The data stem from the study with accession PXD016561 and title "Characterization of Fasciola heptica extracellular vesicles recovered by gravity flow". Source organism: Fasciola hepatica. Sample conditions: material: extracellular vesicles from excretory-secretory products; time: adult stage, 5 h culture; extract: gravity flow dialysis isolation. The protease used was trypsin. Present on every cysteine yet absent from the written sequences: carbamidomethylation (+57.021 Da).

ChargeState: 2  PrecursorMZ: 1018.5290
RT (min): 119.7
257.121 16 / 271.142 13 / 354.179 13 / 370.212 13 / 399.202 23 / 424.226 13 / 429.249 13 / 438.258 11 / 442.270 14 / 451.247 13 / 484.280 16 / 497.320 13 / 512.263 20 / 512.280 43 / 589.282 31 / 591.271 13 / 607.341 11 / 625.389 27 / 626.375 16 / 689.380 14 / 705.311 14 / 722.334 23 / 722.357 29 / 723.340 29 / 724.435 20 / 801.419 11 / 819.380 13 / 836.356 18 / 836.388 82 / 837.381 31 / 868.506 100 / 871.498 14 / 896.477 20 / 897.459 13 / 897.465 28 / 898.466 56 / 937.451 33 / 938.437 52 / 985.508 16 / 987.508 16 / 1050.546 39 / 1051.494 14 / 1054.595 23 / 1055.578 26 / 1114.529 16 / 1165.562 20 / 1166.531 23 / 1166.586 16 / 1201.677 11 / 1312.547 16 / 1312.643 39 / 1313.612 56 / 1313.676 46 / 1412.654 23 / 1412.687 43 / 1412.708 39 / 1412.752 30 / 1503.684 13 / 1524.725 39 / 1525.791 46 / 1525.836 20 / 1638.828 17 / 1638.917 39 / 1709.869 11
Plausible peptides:
1. GAQAAIIVFDITNPSSFER (confidence 90%)
Modifications: none
Molecular formula: C91H142N24O29
Calculated monoisotopic mass: 2035.0375 Da
Cleavages seen: 8 of 18
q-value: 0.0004
Protein match: Ras protein Rab-5C (D915_010513, A0A4E0RPV3)
Protein positions: 5-23
Interpreted peaks: {"y7": 836.388, "b6": 512.280, "y8": 937.451, "y6": 722.357, "b5": 399.202, "y10": 1165.562, "b8": 724.435, "b3": 257.121, "y6-NH3": 705.311, "b9": 871.498}